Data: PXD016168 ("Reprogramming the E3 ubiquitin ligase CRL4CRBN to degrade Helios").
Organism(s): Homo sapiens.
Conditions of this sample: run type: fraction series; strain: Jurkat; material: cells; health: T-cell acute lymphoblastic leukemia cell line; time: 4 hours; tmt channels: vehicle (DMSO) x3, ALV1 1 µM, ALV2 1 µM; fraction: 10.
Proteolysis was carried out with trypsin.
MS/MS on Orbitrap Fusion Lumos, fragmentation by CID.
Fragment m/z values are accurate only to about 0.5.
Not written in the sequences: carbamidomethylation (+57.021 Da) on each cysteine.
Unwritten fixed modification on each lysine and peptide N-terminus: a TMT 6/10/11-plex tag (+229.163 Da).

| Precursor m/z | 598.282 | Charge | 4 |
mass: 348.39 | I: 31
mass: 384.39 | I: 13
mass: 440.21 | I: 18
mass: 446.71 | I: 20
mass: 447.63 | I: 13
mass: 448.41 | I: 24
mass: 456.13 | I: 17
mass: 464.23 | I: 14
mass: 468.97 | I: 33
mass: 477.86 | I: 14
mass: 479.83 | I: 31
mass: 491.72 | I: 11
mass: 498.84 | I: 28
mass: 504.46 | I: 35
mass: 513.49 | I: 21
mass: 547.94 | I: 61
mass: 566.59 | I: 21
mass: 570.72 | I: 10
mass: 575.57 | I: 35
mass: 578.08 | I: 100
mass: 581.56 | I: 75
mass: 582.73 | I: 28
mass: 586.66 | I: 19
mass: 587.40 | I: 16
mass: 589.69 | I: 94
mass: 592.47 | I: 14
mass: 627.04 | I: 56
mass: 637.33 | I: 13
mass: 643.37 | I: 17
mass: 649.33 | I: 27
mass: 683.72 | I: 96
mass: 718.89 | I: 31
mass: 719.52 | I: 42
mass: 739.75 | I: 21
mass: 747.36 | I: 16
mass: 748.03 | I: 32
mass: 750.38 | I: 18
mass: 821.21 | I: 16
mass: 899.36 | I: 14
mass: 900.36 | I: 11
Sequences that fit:
  GVMM[+15.9949]HHSNLIAGM[+15.9949]TGQCER (confidence 55%)
  GVM[+15.9949]MHHSNLIAGM[+15.9949]TGQCER (confidence 40%)
The fragments leave the site open.
Protein: Long-chain-fatty-acid--CoA ligase 4 (ACSL4, O60488)
Location: 287-305
Ion assignments, taking the likeliest candidate:
b_10(3+)	456.13
y_3	464.23
y_8(2+)	477.86
b_11(3+)	479.83
b_12(3+)	498.84
y_9(2+) or b_7(2+)	513.49
b_13(3+)	547.94
b_14(3+)	581.56
y_4	592.47
b_9(2+)	627.04
y_5	649.33
b_10(2+) or y_12(2+)	683.72
b_11(2+)	718.89
b_12(2+)	747.36
y_6	750.38
b_13(2+)	821.21